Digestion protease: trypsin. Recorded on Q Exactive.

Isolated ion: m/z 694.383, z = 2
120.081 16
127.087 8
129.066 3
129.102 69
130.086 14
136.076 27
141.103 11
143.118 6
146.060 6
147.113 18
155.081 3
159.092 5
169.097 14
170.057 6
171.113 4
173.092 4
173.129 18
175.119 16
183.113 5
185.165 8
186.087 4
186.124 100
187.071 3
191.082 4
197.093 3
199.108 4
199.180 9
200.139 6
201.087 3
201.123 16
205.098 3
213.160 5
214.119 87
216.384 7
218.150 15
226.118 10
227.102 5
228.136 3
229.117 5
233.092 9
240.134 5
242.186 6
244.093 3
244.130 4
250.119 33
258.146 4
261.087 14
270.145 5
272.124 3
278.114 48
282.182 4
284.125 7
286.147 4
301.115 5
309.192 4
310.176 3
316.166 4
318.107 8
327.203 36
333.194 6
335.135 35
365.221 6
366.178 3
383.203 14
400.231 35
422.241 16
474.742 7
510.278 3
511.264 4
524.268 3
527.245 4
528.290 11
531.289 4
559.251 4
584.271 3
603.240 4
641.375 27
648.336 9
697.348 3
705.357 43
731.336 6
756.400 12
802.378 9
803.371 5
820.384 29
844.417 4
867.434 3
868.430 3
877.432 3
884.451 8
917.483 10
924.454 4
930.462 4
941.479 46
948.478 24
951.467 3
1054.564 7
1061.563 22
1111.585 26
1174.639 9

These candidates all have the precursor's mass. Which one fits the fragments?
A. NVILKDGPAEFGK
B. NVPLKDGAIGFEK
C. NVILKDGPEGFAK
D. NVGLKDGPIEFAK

Option C, NVILKDGPEGFAK.

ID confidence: almost certain
Fragment matches: 186.124 [a2+]; 214.119 [b2+]; 129.102 [y1-H2O+]; 705.357 [y7+]; 327.203 [b3+]; 820.384 [y8+]; 948.478 [y9+]; 1061.563 [y10+]; 147.113 [y1+]; 201.123 [y2-NH3+]; 120.081 [imm. F]; 422.241 [y4+]; 218.150 [y2+]; 130.086 [y1-NH3+]; 1174.639 [y11+]; 648.336 [y6+]; 802.378 [y8-H2O+]; 284.125 [internal-GPE]; 474.742 [y9++]; 200.139 [y2-H2O+]; 365.221 [y3+]; 531.289 [y10++]; 309.192 [b3-H2O+]; 930.462 [y9-H2O+]; 310.176 [b3-NH3+]; 197.093 [b2-NH3+]
Further peaks fit a co-eluting peptide: NYGIGQDIQPQR, 2+, precursor 694.85. Ions: 175.119 [y1+]; 278.114 [b2+]; 335.135 [b3+]; 400.231 [y3+]; 528.290 [y4+]; 641.375 [y5+]; 756.400 [y6+]; 941.479 [y8+]; 1054.564 [y9+]; 1111.585 [y10+]